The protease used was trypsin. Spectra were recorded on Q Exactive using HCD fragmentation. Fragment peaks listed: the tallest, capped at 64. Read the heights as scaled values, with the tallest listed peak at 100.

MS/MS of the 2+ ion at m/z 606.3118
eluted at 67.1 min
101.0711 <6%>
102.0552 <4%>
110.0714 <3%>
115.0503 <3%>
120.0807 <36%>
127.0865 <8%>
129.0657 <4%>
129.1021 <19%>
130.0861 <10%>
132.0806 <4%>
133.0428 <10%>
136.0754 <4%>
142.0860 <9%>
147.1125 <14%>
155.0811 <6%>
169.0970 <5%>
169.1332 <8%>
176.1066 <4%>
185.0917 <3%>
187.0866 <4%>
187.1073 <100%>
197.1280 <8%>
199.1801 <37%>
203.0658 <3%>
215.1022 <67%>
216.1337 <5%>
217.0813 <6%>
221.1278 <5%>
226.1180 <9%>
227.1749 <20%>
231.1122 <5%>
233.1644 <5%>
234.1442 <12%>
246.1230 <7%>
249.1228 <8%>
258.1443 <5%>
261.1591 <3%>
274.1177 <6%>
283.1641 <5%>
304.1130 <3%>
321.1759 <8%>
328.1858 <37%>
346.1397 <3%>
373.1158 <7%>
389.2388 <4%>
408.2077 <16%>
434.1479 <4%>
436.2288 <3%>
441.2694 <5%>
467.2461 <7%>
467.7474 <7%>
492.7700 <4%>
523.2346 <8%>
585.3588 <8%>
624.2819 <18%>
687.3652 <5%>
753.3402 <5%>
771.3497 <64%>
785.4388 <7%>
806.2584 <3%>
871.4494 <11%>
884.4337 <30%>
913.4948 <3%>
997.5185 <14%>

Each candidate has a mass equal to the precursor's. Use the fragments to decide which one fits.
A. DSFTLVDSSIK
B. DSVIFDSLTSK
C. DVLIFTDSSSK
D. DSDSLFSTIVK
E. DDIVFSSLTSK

Candidate C.

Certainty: high, 99%
Ions assigned: 147.11 [y1], 234.14 [y2], 321.18 [y3], 408.21 [y4], 523.23 [y5], 624.28 [y6], 771.35 [y7], 884.43 [y8], 997.52 [y9], 215.10 [b2], 328.19 [b3], 441.27 [b4], 129.10 [y1-H2O], 130.09 [y1-NH3], 216.13 [y2-H2O], 753.34 [y7-H2O], 187.11 [a2], 199.18 [LI-CO internal], 203.07 [DS internal], 217.08 [TD internal], 221.13 [FT-CO internal], 227.17 [LI internal], 231.11 [FT-H2O internal], 233.16 [IF-CO internal], 249.12 [FT internal], 261.16 [IF internal], 304.11 [TDS internal], 120.08 [F immonium]